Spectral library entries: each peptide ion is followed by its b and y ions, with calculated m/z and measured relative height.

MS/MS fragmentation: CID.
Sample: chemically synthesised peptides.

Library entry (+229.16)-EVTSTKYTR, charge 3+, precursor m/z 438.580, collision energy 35
175.1190, 100 = y1; 220.1186, 12 = y3(2+); 276.1666, 58 = y2; 284.1661, 29 = y4(2+); 334.6899, 25 = y5(2+); 359.2128, 46 = b1; 378.2060, 46 = y6(2+); 428.7298, 88 = y7(2+); 458.2812, 67 = b2; 478.2640, 29 = y8(2+);
519.7871, 21 = b7(2+); 559.3289, 79 = b3; 567.3250, 79 = y4; 570.3109, 58 = b8(2+); 646.3609, 50 = b4; 668.3726, 25 = y5; 747.4086, 83 = b5; 755.4046, 17 = y6

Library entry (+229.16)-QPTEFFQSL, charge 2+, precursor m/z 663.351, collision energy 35
219.1339, 24 = y2; 347.1925, 18 = y3; 358.2288, 42 = b1; 494.2609, 30 = y4; 556.3292, 15 = b3; 641.3293, 100 = y5; 685.3718, 61 = b4; 770.3719, 9 = y6; 832.4402, 100 = b5; 968.4724, 45 = y8;
979.5087, 73 = b6; 1107.5673, 91 = b7

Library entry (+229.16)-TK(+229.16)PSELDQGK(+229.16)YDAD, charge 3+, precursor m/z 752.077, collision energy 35
344.7415, 8 = b2(2+); 436.7839, 3 = b4(2+); 501.3052, 31 = b5(2+); 557.8472, 18 = b6(2+); 615.3607, 100 = b7(2+); 679.3900, 23 = b8(2+); 688.4758, 8 = b2; 707.9008, 51 = b9(2+); 735.3515, 3 = y11(2+); 840.4301, 3 = y5;
886.5297, 5 = b10(2+); 897.4515, 15 = y6; 962.5068, 5 = y13(2+); 968.0613, 5 = b11(2+); 1001.6031, 3 = b5; 1025.5101, 21 = y7; 1140.5371, 5 = y8; 1229.7142, 5 = b7; 1253.6211, 5 = y9; 1566.7485, 3 = y12

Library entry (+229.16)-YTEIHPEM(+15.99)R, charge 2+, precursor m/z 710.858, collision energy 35
274.6285, 2 = y4(2+); 322.1544, 41 = y2; 343.1580, 2 = y5(2+); 393.2336, 28 = b1; 399.7000, 33 = y6(2+); 437.2370, 4 = b5(2+); 451.1969, 2 = y3; 464.2213, 4 = y7(2+); 485.7634, 7 = b6(2+); 494.2812, 16 = b2;
514.7451, 6 = y8(2+); 548.2497, 67 = y4; 550.2847, 13 = b7(2+); 623.3238, 89 = b3; 685.3086, 31 = y5; 736.4079, 53 = b4; 798.3927, 31 = y6; 873.4668, 94 = b5; 927.4353, 12 = y7; 970.5195, 4 = b6;
1028.4829, 27 = y8; 1099.5621, 100 = b7; 1246.5975, 14 = b8

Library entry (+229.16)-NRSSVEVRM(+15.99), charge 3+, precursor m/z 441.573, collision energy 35
166.0532, 18 = y1; 250.6608, 14 = b2(2+); 275.6363, 1 = y4(2+); 294.1768, 6 = b3(2+); 322.1544, 4 = y2; 325.1705, 3 = y5(2+); 337.6928, 7 = b4(2+); 344.2131, 3 = b1; 368.6866, 5 = y6(2+); 387.2270, 100 = b5(2+);
412.2025, 9 = y7(2+); 451.7483, 74 = b6(2+); 490.2531, 2 = y8(2+); 500.3142, 3 = b2; 501.2825, 27 = b7(2+); 550.2654, 18 = y4; 579.3331, 37 = b8(2+); 587.3463, 5 = b3; 649.3338, 4 = y5; 736.3658, 3 = y6;
773.4467, 1 = b5; 823.3978, 2 = y7; 902.4893, 1 = b6